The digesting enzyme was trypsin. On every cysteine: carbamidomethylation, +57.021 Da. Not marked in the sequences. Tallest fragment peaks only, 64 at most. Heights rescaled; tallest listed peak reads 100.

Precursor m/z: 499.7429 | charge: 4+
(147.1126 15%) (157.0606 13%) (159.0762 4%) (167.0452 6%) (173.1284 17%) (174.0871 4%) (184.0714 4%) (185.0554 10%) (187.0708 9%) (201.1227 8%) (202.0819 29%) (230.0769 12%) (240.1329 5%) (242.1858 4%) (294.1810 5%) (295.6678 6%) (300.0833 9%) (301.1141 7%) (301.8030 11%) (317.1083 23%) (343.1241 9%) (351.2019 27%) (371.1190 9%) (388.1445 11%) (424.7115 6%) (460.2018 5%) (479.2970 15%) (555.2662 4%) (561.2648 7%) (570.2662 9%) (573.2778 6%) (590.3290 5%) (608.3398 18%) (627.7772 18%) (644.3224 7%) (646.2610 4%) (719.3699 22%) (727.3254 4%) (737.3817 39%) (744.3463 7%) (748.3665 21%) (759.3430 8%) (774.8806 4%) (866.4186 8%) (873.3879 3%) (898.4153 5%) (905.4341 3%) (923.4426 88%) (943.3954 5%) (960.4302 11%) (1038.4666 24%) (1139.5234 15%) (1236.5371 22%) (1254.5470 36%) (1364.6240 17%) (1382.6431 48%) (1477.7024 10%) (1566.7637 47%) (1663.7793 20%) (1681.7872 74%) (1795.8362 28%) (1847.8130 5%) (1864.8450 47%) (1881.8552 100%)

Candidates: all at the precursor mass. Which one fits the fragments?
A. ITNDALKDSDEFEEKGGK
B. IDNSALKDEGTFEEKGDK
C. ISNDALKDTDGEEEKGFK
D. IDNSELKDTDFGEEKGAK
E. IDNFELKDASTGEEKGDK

The answer is ISNDALKDTDGEEEKGFK, option C. Matches (b and y ions) = 3 for A, 8 for B, 21 for C, 4 for D and 1 for E.

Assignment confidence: 99%
Annotated peaks:
923.4426	y8
1681.7872	y15
1382.6431	y12
1864.8450	y17-H2O
1566.7637	y14
737.3817	y6
1254.5470	y11
202.0819	int(SN)
1795.8362	y16
351.2019	y3
1038.4666	y9
317.1083	int(SND)
719.3699	y6-H2O
1236.5371	y11-H2O
748.3665	y13++
1663.7793	y15-H2O
608.3398	y5
627.7772	y11++
1364.6240	y12-H2O
173.1284	a2
147.1126	y1
1139.5234	y10
479.2970	y4
230.0769	int(ND)
388.1445	int(SNDA)
1477.7024	y13-H2O
570.2662	y10++
187.0708	int(DA)
201.1227	b2
866.4186	y7
561.2648	y15+++
301.1141	int(NDA)
295.6678	y5-H2O++
424.7115	y7-H2O++
460.2018	int(KDTD)
590.3290	y5-H2O
294.1810	y2
898.4153	y16++
242.1858	int(LK)
774.8806	y14-H2O++
159.0762	int(DA-CO)
184.0714	int(SN-H2O)
174.0871	int(SN-CO)
905.4341	y8-H2O